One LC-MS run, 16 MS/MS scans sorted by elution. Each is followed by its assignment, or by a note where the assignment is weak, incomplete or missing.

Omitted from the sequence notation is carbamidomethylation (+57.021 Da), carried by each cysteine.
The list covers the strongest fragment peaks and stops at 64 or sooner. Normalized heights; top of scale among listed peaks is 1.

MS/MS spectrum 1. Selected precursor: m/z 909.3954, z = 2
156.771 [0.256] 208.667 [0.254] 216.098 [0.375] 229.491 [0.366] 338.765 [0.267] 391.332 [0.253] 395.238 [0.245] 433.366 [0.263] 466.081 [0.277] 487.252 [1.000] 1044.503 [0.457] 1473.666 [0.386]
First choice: TNEDENAESNLNPNEK
P(correct): 90%
Modifications: none | Mass error: +2.8 ppm
Interpreted peaks: 487.252 y4, 1044.503 y9, 1473.666 y13, 216.098 b2

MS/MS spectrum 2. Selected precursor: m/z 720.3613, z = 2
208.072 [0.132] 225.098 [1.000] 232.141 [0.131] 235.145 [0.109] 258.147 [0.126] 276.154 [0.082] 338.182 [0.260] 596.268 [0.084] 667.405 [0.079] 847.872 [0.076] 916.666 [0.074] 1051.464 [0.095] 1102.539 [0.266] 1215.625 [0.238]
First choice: SHIEELNNNIEK
P(correct): 90%
Modifications: none | Mass error: +2.0 ppm
Interpreted peaks: 276.154 y2, 1102.539 y9, 1215.625 y10, 225.098 b2, 338.182 b3, 596.268 b5, 258.147 y2-H2O

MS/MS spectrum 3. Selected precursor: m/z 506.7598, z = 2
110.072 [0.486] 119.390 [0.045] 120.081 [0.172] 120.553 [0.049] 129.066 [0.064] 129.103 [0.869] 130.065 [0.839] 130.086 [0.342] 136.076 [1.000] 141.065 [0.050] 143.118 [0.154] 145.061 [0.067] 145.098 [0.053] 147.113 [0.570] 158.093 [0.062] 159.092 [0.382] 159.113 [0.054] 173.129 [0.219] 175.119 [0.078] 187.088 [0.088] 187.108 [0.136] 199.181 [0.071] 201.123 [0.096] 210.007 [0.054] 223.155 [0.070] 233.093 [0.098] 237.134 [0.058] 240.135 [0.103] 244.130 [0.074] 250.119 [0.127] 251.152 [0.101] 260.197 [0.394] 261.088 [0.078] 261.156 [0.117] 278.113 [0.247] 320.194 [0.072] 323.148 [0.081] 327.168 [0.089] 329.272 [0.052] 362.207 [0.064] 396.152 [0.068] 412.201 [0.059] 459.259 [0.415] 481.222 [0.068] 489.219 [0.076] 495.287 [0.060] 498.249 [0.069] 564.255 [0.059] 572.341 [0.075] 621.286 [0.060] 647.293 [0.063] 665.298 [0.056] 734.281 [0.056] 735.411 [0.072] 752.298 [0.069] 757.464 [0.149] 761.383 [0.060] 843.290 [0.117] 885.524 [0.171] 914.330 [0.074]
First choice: YNYLPTNK
P(correct): 99%
Modifications: none | Mass error: +2.5 ppm
Interpreted peaks: 147.113 y1, 261.156 y2, 362.207 y3, 459.259 y4, 572.341 y5, 735.411 y6, 278.113 b2, 129.103 y1-H2O, 130.086 y1-NH3, 244.130 y2-NH3, 261.088 b2-NH3, 250.119 a2, 498.249 p-NH3(2+), 136.076 imm Y

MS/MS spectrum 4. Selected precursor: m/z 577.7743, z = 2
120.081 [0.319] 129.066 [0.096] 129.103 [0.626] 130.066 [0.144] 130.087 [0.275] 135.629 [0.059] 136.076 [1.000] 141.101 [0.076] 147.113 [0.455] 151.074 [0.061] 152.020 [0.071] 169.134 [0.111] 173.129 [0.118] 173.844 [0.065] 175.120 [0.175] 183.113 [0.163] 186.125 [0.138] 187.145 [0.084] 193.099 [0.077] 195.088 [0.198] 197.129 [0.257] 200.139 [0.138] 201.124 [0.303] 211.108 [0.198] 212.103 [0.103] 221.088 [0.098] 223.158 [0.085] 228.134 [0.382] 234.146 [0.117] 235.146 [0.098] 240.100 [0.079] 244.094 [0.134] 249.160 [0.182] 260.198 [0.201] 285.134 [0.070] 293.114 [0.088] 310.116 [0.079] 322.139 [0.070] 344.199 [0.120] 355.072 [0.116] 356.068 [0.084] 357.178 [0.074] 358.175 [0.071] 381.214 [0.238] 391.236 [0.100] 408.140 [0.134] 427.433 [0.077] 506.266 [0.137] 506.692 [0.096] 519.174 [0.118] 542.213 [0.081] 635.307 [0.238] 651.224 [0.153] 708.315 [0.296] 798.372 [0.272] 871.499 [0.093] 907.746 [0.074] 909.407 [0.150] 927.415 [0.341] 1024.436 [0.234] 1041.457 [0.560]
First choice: INEYEDMIK
P(correct): 99%
Modifications: none | Mass error: +1.3 ppm
Interpreted peaks: 147.113 y1, 260.198 y2, 391.236 y3, 506.266 y4, 635.307 y5, 798.372 y6, 927.415 y7, 1041.457 y8, 228.134 b2, 357.178 b3, 129.103 y1-H2O, 130.087 y1-NH3, 909.407 y7-H2O, 1024.436 y8-NH3, 211.108 b2-NH3, 200.139 a2, 244.094 int NE, 293.114 int EY, 408.140 int YED, 136.076 imm Y

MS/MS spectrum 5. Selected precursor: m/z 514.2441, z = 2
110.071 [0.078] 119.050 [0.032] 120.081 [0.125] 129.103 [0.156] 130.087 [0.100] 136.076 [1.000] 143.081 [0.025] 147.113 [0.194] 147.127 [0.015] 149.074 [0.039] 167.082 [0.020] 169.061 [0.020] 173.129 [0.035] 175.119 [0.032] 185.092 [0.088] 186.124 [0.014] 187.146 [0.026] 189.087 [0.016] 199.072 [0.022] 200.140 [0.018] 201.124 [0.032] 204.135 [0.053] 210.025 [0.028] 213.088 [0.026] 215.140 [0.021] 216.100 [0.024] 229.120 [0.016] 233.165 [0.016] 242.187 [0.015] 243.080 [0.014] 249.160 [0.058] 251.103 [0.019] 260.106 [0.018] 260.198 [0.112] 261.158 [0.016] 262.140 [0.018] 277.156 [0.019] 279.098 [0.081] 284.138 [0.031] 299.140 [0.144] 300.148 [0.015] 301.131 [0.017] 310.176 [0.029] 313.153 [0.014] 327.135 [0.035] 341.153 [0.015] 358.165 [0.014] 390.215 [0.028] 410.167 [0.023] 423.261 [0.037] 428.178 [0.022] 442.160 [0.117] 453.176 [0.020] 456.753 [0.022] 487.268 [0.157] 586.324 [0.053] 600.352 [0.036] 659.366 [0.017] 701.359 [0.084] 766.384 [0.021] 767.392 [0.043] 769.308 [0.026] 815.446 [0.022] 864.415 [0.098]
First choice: YYDYYLK
P(correct): 99%
Modifications: none | Mass error: +3.7 ppm
Interpreted peaks: 147.113 y1, 260.198 y2, 423.261 y3, 586.324 y4, 701.359 y5, 864.415 y6, 327.135 b2, 442.160 b3, 129.103 y1-H2O, 130.087 y1-NH3, 242.187 y2-H2O, 299.140 a2, 249.160 int YL-CO, 251.103 int YD-CO, 277.156 int YL, 279.098 int YD, 136.076 imm Y
Likely co-fragmented peptide: DPSQIPWGK, 2+, precursor 514.27. Ions: 204.135 y2, 213.088 b2, 390.215 y3, 428.178 b4, 487.268 y4, 600.352 y5, 815.446 y7

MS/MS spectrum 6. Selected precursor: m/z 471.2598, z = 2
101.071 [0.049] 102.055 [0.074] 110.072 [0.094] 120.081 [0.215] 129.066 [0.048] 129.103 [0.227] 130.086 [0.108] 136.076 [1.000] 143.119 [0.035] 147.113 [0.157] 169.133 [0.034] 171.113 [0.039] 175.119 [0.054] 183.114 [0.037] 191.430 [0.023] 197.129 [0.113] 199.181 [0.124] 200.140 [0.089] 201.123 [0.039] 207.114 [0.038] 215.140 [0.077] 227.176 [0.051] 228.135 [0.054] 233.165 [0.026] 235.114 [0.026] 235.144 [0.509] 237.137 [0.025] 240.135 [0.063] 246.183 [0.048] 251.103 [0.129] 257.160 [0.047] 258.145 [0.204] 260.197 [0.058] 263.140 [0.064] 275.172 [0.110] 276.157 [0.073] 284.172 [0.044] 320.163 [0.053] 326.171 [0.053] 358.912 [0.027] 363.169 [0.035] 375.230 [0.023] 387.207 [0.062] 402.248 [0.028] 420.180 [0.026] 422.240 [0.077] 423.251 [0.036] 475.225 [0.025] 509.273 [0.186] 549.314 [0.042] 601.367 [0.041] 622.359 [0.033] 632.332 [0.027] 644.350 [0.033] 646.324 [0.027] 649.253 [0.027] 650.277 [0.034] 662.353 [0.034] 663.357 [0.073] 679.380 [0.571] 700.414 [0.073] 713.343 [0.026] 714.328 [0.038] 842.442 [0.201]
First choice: VYGISFQK
P(correct): 99%
Modifications: none | Mass error: +3.4 ppm
Interpreted peaks: 147.113 y1, 275.172 y2, 422.240 y3, 509.273 y4, 622.359 y5, 679.380 y6, 842.442 y7, 263.140 b2, 320.163 b3, 129.103 y1-H2O, 130.086 y1-NH3, 257.160 y2-H2O, 258.145 y2-NH3, 662.353 y6-NH3, 235.144 a2, 143.119 int GI-CO, 171.113 int GI, 183.114 int IS-H2O, 201.123 int IS, 363.169 int SFQ, 101.071 imm Q, 120.081 imm F, 136.076 imm Y

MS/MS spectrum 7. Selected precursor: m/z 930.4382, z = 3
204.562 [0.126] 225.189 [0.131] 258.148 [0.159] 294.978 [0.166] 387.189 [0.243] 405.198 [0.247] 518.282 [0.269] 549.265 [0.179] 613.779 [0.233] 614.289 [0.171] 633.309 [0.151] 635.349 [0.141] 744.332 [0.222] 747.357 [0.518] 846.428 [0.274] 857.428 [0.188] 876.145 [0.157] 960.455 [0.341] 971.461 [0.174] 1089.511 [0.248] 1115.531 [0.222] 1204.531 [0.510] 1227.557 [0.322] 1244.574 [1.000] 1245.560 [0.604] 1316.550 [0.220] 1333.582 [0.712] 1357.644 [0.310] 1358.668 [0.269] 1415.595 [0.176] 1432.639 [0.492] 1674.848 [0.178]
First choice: IKEEEDINGSEIVEDENVNDIEEK
P(correct): 99%
Modifications: none | Mass error: +5.5 ppm
Interpreted peaks: 405.198 y3, 518.282 y4, 633.309 y5, 747.357 y6, 846.428 y7, 960.455 y8, 1089.511 y9, 1204.531 y10, 1333.582 y11, 1432.639 y12, 744.332 b6, 857.428 b7, 971.461 b8, 1115.531 b10, 1244.574 b11, 1357.644 b12, 258.148 y2-H2O, 387.189 y3-H2O, 1316.550 y11-NH3, 1415.595 y12-NH3, 549.265 b10-H2O(2+), 1227.557 b11-NH3, 613.779 b11-H2O(2+)

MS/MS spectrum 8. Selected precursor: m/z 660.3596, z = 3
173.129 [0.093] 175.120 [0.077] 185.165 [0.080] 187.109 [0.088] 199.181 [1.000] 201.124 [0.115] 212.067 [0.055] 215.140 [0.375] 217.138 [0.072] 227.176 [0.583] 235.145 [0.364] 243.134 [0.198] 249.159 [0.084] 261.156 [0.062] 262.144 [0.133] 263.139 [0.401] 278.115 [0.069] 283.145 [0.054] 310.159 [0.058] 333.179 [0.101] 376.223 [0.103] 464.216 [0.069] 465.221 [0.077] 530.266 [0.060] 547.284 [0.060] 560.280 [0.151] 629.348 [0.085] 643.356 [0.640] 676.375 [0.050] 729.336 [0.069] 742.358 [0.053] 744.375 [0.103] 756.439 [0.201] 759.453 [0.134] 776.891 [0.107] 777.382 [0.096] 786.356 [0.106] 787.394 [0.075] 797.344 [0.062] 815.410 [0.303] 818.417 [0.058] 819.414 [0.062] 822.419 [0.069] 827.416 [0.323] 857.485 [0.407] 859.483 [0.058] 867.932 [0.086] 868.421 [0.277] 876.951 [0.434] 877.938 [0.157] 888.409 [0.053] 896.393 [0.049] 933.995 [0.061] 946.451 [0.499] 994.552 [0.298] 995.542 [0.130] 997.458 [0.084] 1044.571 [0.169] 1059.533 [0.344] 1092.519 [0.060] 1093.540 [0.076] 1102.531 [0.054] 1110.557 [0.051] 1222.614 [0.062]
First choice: IIVTSDENLHTLPSGAVGR
P(correct): 99%
Modifications: none | Mass error: +4.3 ppm
Interpreted peaks: 175.120 y1, 643.356 y7, 756.439 y8, 857.485 y9, 994.552 y10, 776.891 y15(2+), 827.416 y16(2+), 876.951 y17(2+), 227.176 b2, 629.348 b6, 818.417 y16-H2O(2+), 199.181 a2, 173.129 int VT-CO, 201.124 int VT, 215.140 int TL

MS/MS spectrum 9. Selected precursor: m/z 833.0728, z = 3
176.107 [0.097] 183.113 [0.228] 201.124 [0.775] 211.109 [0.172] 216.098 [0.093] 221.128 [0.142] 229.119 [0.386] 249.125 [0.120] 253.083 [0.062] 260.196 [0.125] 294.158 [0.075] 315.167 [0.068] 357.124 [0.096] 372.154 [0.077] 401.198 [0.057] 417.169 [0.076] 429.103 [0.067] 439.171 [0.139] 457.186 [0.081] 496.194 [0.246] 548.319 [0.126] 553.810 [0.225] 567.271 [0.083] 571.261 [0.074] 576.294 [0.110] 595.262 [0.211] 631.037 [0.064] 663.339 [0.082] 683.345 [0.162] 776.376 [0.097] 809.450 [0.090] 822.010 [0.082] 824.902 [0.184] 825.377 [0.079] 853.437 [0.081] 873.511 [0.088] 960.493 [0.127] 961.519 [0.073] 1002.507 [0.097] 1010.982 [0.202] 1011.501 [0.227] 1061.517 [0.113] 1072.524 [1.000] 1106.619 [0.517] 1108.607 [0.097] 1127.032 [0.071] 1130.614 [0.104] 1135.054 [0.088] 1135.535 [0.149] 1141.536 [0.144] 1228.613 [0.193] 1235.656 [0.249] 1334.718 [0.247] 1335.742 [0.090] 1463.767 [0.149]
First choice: EVFTGEENQEVEPSIKEEYIK
P(correct): 99%
Modifications: none | Mass error: +2.3 ppm
Interpreted peaks: 260.196 y2, 809.450 y6, 1106.619 y9, 553.810 y9(2+), 1235.656 y10, 1334.718 y11, 1463.767 y12, 853.437 y14(2+), 1010.982 y17(2+), 1061.517 y18(2+), 1135.054 y19(2+), 229.119 b2, 663.339 y5-H2O, 211.109 b2-H2O, 201.124 a2, 372.154 int ENQ

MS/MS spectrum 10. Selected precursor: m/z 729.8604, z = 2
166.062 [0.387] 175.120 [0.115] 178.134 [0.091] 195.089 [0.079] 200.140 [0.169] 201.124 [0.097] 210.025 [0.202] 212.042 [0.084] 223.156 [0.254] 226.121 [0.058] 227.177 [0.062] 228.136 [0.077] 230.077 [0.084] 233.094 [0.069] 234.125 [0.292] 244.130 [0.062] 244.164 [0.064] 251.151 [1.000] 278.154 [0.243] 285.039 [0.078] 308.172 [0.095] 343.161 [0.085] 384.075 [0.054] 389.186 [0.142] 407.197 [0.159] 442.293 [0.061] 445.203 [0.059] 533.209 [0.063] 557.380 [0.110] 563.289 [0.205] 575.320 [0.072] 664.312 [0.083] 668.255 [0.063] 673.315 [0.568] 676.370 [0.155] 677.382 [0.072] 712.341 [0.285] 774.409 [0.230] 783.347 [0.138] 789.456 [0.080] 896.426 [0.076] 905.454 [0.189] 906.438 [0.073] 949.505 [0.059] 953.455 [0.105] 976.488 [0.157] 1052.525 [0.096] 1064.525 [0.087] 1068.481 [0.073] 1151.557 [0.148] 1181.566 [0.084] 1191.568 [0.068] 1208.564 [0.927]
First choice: LHGSDCILGVEMK
P(correct): 99%
Modifications: only the fixed ones | Mass error: +3.8 ppm
Interpreted peaks: 278.154 y2, 407.197 y3, 563.289 y5, 676.370 y6, 789.456 y7, 1064.525 y9, 1151.557 y10, 1208.564 y11, 673.315 y12(2+), 251.151 b2, 308.172 b3, 783.347 b7, 896.426 b8, 953.455 b9, 1052.525 b10, 1181.566 b11, 389.186 y3-H2O, 664.312 y12-H2O(2+), 223.156 a2, 195.089 int HG, 227.177 int IL

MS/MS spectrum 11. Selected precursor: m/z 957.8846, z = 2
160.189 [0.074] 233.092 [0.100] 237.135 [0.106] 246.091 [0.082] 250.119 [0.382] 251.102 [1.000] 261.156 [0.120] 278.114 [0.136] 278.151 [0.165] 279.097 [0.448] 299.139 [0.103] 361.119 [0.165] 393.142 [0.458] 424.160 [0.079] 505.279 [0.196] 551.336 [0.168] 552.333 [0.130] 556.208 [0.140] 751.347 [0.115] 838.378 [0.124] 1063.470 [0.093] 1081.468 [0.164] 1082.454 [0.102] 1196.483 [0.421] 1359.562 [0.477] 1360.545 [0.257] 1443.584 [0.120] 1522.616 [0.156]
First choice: DYNYYDENSMDNIMK
P(correct): 99%
Modifications: none | Mass error: +5.2 ppm
Interpreted peaks: 278.151 y2, 505.279 y4, 751.347 y6, 838.378 y7, 1081.468 y9, 1196.483 y10, 1359.562 y11, 1522.616 y12, 279.097 b2, 393.142 b3, 556.208 b4, 1063.470 y9-H2O, 251.102 a2, 250.119 int YN-CO, 278.114 int YN, 361.119 int MDN

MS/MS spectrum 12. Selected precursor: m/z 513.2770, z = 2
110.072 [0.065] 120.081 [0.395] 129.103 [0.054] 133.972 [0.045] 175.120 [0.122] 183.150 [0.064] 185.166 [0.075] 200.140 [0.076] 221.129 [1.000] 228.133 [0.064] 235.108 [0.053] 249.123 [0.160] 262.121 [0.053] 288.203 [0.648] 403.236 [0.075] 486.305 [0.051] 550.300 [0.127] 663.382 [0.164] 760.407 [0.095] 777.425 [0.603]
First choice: TFNIFDIR
P(correct): 99%
Modifications: none | Mass error: +5.1 ppm
Interpreted peaks: 175.120 y1, 288.203 y2, 403.236 y3, 550.300 y4, 663.382 y5, 777.425 y6, 249.123 b2, 760.407 y6-NH3, 221.129 a2, 200.140 int NI-CO, 228.133 int NI, 262.121 int FN, 120.081 imm F

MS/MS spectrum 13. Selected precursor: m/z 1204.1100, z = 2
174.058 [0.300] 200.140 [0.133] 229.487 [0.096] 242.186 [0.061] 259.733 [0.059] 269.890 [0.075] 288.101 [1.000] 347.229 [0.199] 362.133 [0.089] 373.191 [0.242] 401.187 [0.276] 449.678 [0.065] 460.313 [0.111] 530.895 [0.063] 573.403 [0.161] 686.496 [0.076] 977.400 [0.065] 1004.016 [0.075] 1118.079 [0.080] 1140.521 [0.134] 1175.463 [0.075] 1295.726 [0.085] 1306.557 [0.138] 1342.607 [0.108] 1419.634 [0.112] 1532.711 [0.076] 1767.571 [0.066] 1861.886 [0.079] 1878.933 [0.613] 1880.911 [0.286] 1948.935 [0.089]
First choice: (ac)-MNIKPNDEQTEYSEILISIK
P(correct): 90%
Modifications: acetylation on the N-terminus | Mass error: +2.7 ppm
Interpreted peaks: 347.229 y3, 460.313 y4, 573.403 y5, 1295.726 y11, 1878.933 y16, 1004.016 y17(2+), 174.058 b1, 288.101 b2, 401.187 b3, 1342.607 b11, 242.186 y2-H2O, 1861.886 y16-NH3, 373.191 a3

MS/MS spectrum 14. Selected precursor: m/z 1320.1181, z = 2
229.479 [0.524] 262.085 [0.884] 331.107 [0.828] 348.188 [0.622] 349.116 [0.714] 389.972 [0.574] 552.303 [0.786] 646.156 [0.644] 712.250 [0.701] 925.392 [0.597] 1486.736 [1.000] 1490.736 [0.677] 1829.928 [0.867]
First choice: NM(ox)SFSDINDLSESIQNYLYLEK
P(correct): 60%
Interpreted peaks: 552.303 y4, 1486.736 y12, 262.085 b2, 349.116 b3, 331.107 b3-H2O

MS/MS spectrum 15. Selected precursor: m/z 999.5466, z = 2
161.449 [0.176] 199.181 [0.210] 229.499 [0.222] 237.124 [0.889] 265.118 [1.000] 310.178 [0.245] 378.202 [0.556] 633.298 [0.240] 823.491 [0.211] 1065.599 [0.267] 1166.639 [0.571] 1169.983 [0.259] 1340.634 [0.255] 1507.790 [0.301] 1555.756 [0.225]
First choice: TYILNNLTTLALIDEYK
P(correct): 90%
Modifications: none | Mass error: +3.3 ppm
Interpreted peaks: 310.178 y2, 1065.599 y9, 1166.639 y10, 1507.790 y13, 265.118 b2, 378.202 b3, 237.124 a2

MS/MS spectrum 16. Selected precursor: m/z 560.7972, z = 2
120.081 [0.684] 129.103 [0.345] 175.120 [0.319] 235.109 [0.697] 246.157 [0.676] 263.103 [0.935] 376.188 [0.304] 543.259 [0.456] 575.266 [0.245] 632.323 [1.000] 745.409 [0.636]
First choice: DFLIYFFR
P(correct): 99%
Modifications: none | Mass error: +4.0 ppm
Interpreted peaks: 175.120 y1, 632.323 y4, 745.409 y5, 263.103 b2, 376.188 b3, 235.109 a2, 120.081 imm F

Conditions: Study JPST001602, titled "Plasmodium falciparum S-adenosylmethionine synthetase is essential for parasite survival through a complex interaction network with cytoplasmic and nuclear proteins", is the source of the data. Conditions of this sample: organism: Plasmodium falciparum; strain: NF54; extract: streptavidin pull-down of biotinylated proteins; method: nanoLC-MS/MS Orbitrap Exploris 480 DDA positive mode. The protease used was trypsin. The method of fragmentation was HCD.